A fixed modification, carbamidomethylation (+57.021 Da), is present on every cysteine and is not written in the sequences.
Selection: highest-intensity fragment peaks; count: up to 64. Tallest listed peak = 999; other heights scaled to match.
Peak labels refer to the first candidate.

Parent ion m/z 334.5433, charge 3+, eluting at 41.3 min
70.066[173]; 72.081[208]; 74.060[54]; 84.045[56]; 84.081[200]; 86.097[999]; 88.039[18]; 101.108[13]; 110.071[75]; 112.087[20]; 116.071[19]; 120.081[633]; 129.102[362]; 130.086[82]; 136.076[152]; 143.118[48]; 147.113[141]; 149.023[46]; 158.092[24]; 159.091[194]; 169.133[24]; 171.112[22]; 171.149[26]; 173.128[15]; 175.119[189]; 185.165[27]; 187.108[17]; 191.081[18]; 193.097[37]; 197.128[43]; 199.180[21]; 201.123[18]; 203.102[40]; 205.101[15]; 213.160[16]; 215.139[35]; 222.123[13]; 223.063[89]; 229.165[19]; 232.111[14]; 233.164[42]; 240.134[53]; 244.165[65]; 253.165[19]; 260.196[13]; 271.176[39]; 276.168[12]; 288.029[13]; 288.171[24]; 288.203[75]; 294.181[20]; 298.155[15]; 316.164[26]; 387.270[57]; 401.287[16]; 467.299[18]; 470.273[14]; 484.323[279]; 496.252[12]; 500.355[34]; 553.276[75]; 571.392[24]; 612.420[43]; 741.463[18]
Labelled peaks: [(175.12, "y_1"), (288.20, "y_2"), (387.27, "y_3"), (484.32, "y_4"), (612.42, "y_5"), (741.46, "y_6"), (158.09, "y_1-NH3"), (271.18, "y_2-NH3"), (467.30, "y_4-NH3"), (233.16, "a_2"), (169.13, "internal PV-CO"), (185.17, "internal VI-CO"), (197.13, "internal PV"), (213.16, "internal VI"), (70.07, "imm P"), (72.08, "imm V"), (84.05, "imm E-H2O"), (84.08, "imm K-NH3"), (86.10, "imm L/I"), (101.11, "imm K"), (112.09, "imm R-NH3"), (120.08, "imm F")]
Match: FLEKPVIR
Match confidence: very strong
PTMs: none | Elemental formula: C48H80N12O11 | Theoretical neutral mass: 1000.6070 Da | Precursor mass error: +1.1 ppm | Cleavages seen: 6 of 7

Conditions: Biological source: Schistosoma mansoni. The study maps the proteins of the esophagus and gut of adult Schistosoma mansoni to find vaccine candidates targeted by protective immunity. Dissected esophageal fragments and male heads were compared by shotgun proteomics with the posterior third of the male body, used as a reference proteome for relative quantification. Recorded for this sample: material: male head; time: adult, 45 days after mouse infection; sex: male. Digestion was done with trypsin.